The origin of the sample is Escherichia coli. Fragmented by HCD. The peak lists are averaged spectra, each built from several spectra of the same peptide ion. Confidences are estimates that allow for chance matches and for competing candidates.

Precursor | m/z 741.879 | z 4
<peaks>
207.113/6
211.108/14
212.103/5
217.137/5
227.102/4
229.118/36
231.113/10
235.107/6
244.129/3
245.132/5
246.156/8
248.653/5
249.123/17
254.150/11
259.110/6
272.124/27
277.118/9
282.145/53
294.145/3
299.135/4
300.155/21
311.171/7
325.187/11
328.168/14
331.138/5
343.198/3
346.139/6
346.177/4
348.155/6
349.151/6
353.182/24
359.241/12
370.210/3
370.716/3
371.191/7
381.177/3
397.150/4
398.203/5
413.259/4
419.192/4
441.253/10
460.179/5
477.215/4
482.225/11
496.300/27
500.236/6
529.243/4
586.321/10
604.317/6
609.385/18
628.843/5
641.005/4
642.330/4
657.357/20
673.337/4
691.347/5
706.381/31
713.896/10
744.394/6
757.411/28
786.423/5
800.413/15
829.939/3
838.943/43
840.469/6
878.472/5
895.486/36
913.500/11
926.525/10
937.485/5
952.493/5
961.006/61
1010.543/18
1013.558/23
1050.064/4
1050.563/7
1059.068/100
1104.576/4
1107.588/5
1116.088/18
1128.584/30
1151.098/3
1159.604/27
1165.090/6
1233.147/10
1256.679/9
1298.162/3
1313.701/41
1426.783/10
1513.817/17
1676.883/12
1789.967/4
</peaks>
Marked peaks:
y2 246.16
y3 359.24
y4 496.30
y4²⁺ 248.65
y5 609.39
y6²⁺ 370.72
y8 926.53
y9 1013.56
y10 1128.58
y11 1256.68
y11²⁺ 628.84
y12 1313.70
y12²⁺ 657.36
y13 1426.78
y13²⁺ 713.90
y14 1513.82
y14²⁺ 757.41
y15 1676.88
y15²⁺ 838.94
y16 1789.97
y16²⁺ 895.49
y17²⁺ 961.01
y17³⁺ 641.01
y18²⁺ 1010.54
y19²⁺ 1059.07
y19³⁺ 706.38
y20²⁺ 1116.09
y20³⁺ 744.39
y21²⁺ 1159.60
y22²⁺ 1233.15
b2 229.12
b3 300.16
b4 371.19
b5 500.24
y15-H2O²⁺ 829.94
y17-NH3²⁺ 952.49
y19-H2O²⁺ 1050.06
y19-NH3²⁺ 1050.56
y21-NH3²⁺ 1151.10
b2-H2O 211.11
b3-H2O 282.15
b4-H2O 353.18
b5-H2O 482.23
a4 343.20
internal FS-CO 207.11
internal NP 212.10
internal ML-CO 217.14
internal VM 231.11
internal FS 235.11
internal KD 244.13
internal ML 245.13
internal EF-CO 249.12
internal EF-H2O 259.11
internal AAE 272.12
internal EF 277.12
internal SNP 299.14
internal NPV 311.17
internal PVM 328.17
internal FSN-H2O 331.14
internal AEF 348.16
internal FSN 349.15
internal SNPV 398.20
internal AAEF 419.19
internal PVML 441.25
internal PVMLY 604.32
internal PVMLYS 691.35
What it could be: {"EVAAEFSNPVMLYSIGKDSSVMLHLAR": 0.99}
PTMs: none; Calculated mass: 2963.4885 Da; Intensity explained: 87%; Species: Escherichia coli